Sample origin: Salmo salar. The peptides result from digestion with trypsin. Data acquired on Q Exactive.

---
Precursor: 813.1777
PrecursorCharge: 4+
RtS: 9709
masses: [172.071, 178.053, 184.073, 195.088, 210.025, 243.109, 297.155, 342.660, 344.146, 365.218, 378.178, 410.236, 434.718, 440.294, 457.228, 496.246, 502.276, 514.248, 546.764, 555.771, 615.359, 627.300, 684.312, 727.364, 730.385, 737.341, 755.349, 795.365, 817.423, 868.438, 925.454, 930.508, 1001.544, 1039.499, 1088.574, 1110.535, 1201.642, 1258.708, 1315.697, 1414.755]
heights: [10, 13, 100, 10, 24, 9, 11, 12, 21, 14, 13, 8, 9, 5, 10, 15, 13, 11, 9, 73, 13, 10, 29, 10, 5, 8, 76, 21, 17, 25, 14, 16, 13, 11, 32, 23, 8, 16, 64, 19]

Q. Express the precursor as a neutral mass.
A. 3248.682 Da, calculated as (m/z − 1.00728) × 4.

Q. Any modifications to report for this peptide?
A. None to report.

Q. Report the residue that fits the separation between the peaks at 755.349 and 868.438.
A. A gap of 113.089 fits leucine or isoleucine (L/I), residue mass 113.084.

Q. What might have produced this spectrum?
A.
  HGSTIMGAIGNAVGLIDDLVGGLSALSDLHAFK, probability 99%

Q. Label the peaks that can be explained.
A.
  365.218 y3
  502.276 y4
  615.359 y5
  730.385 y6
  817.423 y7
  930.508 y8
  1001.544 y9
  1088.574 y10
  1201.642 y11
  1315.697 y13
  1414.755 y14
  195.088 b2
  496.246 b5
  627.300 b6
  684.312 b7
  342.660 b7^2
  755.349 b8
  378.178 b8^2
  868.438 b9
  434.718 b9^2
  925.454 b10
  1039.499 b11
  1110.535 b12
  555.771 b12^2
  737.341 b8-H2O
  546.764 b12-H2O^2
  172.071 internal-GN
  243.109 internal-GNA
  344.146 internal-IDD
  457.228 internal-LIDD

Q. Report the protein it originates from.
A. Alpha-globin (Q91469), residues 60 to 92.